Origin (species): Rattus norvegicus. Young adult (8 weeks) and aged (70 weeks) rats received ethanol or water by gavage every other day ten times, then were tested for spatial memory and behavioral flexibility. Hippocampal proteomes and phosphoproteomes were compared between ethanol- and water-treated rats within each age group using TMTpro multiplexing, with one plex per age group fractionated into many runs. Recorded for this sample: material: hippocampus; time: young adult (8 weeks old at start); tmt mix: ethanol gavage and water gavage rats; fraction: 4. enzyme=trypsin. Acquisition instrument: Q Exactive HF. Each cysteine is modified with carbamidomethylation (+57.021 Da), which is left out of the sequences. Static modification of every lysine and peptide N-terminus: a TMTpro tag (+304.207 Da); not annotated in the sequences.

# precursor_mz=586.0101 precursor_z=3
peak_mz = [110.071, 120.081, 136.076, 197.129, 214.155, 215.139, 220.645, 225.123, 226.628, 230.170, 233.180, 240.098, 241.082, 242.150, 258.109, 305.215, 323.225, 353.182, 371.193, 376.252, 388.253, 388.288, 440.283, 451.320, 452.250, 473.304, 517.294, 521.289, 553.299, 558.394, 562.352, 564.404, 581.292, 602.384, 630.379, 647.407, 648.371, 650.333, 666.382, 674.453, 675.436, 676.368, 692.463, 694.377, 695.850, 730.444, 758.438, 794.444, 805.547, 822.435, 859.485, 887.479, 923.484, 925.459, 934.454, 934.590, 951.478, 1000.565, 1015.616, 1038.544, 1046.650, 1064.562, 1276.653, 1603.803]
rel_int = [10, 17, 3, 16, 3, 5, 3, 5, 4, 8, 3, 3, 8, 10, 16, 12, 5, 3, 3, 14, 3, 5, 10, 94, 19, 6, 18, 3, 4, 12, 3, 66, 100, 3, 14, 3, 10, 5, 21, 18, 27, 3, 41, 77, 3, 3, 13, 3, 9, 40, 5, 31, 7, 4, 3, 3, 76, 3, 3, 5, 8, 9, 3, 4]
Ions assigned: 581.29: b2, 451.32: y1, 694.38: b3, 951.48: b5, 564.40: y2, 692.46: y3, 822.44: b4, 887.48: b5-CH4SO, 675.44: y3-NH3, 666.38: a3, 452.25: b1, 674.45: y3-H2O, 517.29: b2-CH4SO, 258.11: int. QE, 630.38: b3-CH4SO, 758.44: b4-CH4SO, 305.22: intact tag, 242.15: int. LQ, 805.55: y4, 1064.56: b6, 923.48: a5, 553.30: a2, 934.59: y5, 240.10: int. QE-H2O, 794.44: a4, 371.19: int. ELQ, 934.45: b5-NH3, 1000.57: b6-CH4SO, 214.16: int. LQ-CO, 353.18: int. ELQ-H2O, 676.37: b3-H2O
Best hit: M[Oxidation]ELQEIQLK
Reliability: about even
Other contenders: M[Oxidation]EIQEIQLK - about even